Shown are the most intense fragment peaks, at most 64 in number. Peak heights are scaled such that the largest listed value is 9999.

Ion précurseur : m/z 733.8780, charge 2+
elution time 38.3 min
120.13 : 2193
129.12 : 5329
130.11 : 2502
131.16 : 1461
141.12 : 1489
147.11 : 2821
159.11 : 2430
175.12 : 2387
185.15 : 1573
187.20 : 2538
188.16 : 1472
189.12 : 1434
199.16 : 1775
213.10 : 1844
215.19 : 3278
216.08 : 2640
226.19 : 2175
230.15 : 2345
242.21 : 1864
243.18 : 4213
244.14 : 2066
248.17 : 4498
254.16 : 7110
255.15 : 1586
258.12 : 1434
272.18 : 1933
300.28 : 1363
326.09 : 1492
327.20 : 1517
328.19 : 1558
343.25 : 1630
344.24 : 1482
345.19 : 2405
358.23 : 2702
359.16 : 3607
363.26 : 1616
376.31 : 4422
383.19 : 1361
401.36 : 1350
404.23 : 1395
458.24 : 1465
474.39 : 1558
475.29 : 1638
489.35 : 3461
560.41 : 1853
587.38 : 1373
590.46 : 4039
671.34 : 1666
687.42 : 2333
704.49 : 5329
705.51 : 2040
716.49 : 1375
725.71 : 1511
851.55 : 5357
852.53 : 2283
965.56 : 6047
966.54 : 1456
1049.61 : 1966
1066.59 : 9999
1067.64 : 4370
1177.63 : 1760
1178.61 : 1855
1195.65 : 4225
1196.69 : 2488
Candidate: GTLETNFNTLQTK - 99%
Mass error: +0.1 ppm | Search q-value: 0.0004 | Measured neutral mass: 1465.741 Da | Order not fixed by the main ion series: G1-T2
Annotated peaks:
120.13 : 2193 Imm-F
129.12 : 5329 y1-H2O
130.11 : 2502 unassigned
131.16 : 1461 unassigned
141.12 : 1489 b2-H2O
147.11 : 2821 y1
159.11 : 2430 b2
175.12 : 2387 unassigned
185.15 : 1573 unassigned
187.20 : 2538 unassigned
188.16 : 1472 unassigned
189.12 : 1434 unassigned
199.16 : 1775 unassigned
213.10 : 1844 unassigned
215.19 : 3278 unassigned
216.08 : 2640 unassigned
226.19 : 2175 unassigned
230.15 : 2345 y2-H2O
242.21 : 1864 unassigned
243.18 : 4213 unassigned
244.14 : 2066 unassigned
248.17 : 4498 y2
254.16 : 7110 b3-H2O
255.15 : 1586 unassigned
258.12 : 1434 unassigned
272.18 : 1933 b3
300.28 : 1363 unassigned
326.09 : 1492 unassigned
327.20 : 1517 unassigned
328.19 : 1558 unassigned
343.25 : 1630 unassigned
344.24 : 1482 unassigned
345.19 : 2405 unassigned
358.23 : 2702 y3-H2O
359.16 : 3607 unassigned
363.26 : 1616 unassigned
376.31 : 4422 y3
383.19 : 1361 b4-H2O
401.36 : 1350 b4
404.23 : 1395 unassigned
458.24 : 1465 unassigned
474.39 : 1558 a5 or y8-H2O^2
475.29 : 1638 unassigned
489.35 : 3461 y4
560.41 : 1853 unassigned
587.38 : 1373 unassigned
590.46 : 4039 y5
671.34 : 1666 unassigned
687.42 : 2333 y6-NH3
704.49 : 5329 y6
705.51 : 2040 y6 M+1
716.49 : 1375 unassigned
725.71 : 1511 unassigned
851.55 : 5357 y7
852.53 : 2283 y7 M+1
965.56 : 6047 y8
966.54 : 1456 y8 M+1
1049.61 : 1966 y9-NH3
1066.59 : 9999 y9
1067.64 : 4370 y9 M+1
1177.63 : 1760 y10-H2O
1178.61 : 1855 y10-NH3
1195.65 : 4225 y10
1196.69 : 2488 y10 M+1

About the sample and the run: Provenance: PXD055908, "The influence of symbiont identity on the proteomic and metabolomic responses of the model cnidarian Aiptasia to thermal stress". Source organism: Exaiptasia diaphana. Proteins were proteolysed with trypsin. For these measurements the instrument was Orbitrap Fusion Lumos and fragmentation was done by HCD. Fragment tolerance: 0.5 m/z.